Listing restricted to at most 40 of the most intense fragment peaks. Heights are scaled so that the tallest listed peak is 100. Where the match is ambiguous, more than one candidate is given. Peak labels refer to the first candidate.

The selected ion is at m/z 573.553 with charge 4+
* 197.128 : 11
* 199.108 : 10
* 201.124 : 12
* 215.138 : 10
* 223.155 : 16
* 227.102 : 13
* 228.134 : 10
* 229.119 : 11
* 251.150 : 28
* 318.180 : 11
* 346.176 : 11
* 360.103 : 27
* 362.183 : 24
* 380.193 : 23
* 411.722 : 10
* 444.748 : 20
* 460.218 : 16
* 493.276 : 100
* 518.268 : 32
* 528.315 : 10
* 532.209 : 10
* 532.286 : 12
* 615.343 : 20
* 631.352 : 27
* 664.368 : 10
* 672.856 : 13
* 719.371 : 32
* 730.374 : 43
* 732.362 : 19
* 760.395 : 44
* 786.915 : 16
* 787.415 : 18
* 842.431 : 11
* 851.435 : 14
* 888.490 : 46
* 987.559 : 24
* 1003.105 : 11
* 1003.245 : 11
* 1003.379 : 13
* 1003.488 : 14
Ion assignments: 199.108 is int. PE-CO | 201.124 is int. IS | 223.155 is a2 | 227.102 is int. PE | 229.119 is int. LD | 251.150 is b2 | 360.103 is int. DDE | 362.183 is b3-H2O | 380.193 is b3 | 444.748 is y7++ | 493.276 is b4 | 518.268 is y4 | 615.343 is y10++ | 631.352 is y5 | 672.856 is y11++ | 719.371 is b6 | 730.374 is y12++ | 760.395 is y6 | 786.915 is y13++ | 787.415 is y13++ M+1 | 842.431 is y14-H2O++ | 851.435 is y14++ | 888.490 is y7 | 987.559 is y8
Best hit: HLELPELDDELVKEISQQR (confidence 99%)
Modified residues: none | Calculated mass: 2290.1805 Da | Cleavages seen: 13 of 18 | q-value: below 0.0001 | From protein: Trigger factor (tig, Q8KB57) | Protein's organism: Chlorobaculum tepidum | Measured neutral mass: 2290.183 Da | Order not shown by the fragments: H1-L2, E10-L11, S16-R19

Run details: Source species: Chlorobaculum tepidum TLS. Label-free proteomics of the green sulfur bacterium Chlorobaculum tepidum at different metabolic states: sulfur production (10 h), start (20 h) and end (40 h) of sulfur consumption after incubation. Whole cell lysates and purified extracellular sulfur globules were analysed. Conditions of this sample: material: whole cell lysate; time: 20 hours post incubation. Enzyme used for proteolysis: trypsin. Fragment ions were generated by HCD.